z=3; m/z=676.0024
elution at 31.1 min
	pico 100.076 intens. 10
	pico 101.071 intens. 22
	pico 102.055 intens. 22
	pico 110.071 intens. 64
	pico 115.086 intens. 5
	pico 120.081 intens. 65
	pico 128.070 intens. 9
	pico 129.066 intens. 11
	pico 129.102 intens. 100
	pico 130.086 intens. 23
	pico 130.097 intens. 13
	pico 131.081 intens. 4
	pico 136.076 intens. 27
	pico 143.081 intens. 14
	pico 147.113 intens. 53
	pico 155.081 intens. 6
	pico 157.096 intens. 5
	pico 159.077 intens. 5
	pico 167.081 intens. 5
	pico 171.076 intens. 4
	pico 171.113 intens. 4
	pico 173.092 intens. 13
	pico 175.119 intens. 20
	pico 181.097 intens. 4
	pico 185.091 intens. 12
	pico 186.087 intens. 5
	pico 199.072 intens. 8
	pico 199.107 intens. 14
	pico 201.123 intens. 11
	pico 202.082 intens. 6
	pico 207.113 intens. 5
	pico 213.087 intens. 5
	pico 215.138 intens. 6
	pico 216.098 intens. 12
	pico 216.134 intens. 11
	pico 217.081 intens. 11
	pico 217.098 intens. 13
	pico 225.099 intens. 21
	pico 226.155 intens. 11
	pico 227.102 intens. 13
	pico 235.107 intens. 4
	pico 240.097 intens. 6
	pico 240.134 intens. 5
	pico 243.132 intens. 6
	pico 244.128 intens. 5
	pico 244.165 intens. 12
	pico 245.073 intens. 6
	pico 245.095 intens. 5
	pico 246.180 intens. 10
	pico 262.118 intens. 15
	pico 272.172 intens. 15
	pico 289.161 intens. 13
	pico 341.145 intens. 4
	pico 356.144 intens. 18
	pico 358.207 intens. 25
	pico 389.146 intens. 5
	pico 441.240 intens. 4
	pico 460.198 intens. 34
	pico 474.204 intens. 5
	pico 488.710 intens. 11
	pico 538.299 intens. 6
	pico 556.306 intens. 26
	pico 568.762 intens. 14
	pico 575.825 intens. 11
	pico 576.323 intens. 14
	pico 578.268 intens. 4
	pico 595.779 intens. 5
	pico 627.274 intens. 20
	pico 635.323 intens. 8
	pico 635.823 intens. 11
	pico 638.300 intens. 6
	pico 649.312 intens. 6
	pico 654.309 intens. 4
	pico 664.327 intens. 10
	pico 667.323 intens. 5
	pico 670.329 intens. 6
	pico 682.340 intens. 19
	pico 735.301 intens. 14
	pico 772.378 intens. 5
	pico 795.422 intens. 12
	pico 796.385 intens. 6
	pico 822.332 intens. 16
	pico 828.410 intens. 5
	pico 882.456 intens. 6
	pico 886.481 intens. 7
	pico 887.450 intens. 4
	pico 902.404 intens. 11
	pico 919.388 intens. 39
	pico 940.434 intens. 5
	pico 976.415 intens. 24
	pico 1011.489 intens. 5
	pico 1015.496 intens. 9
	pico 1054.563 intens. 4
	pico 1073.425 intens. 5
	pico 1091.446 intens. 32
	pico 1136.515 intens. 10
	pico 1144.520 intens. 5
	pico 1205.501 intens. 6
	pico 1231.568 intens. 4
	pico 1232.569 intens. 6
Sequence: KPEEPTLSEEDSKPTPNK (0.99)
Modifications: none | Mass error: -2.4 ppm | Share of listed intensity explained: 28% | Protein match: Hpr1 (Hpr1, Q9VNI8) | Taxon: Drosophila melanogaster | Measured neutral mass: 2024.985 Da
Peak labels: 102.055: imm. E, 129.102: y1-H2O+, 130.086: y1-NH3+, 131.081: y2++, 147.113: y1+, 226.155: b2+, 244.128: y2-NH3+, 358.207: y3+, 441.240: y4-H2O+, 538.299: y5-H2O+, 556.306: y5+, 664.327: b6-H2O+, 670.329: precursor-NH3+++, 682.340: b6+, 795.422: b7+, 882.456: b8+, 940.434: b17++, 1011.489: b9+, 1015.496: y9+, 1231.568: y11+, 1232.569: y11+ isotope

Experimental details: The sample under study is from Drosophila melanogaster. The proteins underwent trypsin digestion. The measurements used Q Exactive as the mass spectrometer and HCD for fragmentation.